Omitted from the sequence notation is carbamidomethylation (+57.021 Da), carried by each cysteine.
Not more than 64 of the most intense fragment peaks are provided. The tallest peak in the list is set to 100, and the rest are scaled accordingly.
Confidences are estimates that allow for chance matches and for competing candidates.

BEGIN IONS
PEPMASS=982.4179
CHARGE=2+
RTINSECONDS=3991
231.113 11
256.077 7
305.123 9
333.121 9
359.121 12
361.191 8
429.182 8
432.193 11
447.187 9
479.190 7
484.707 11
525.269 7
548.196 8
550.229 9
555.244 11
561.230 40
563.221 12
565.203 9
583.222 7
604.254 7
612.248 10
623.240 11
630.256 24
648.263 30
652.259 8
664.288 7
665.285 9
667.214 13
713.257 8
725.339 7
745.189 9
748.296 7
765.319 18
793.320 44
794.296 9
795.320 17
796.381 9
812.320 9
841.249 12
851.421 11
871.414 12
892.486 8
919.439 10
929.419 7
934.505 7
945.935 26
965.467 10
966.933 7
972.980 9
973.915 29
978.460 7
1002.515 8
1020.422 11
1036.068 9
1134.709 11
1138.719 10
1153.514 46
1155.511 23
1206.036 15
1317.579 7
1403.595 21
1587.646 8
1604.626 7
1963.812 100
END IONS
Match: NSMVESYPEMANSYWR (confidence 0.99)
Elemental formula: C85H122N22O28S2; Monoisotopic mass: 1962.8240 Da; Precursor error: -1.4 ppm; Intensity explained: 45%; Bond coverage: 8 of 15; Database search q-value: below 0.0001; Measured neutral mass: 1962.821 Da
Annotation:
p	1963.81
y(9)	1153.51
b(7)-18	793.32
b(5)	561.23
b(6)	648.26
p-17^2	973.92
b(6)-18	630.26
y(11)	1403.60
b(4)	432.19
y(6)	796.38
a(3)	305.12
b(3)	333.12
SMVE internal	447.19
b(7)-17	794.30
y(2)	361.19
y(5)	725.34

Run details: organism=Flavobacterium johnsoniae. Sample details: medium: CYE medium. The sample was digested using trypsin. Spectrometer: timsTOF Pro.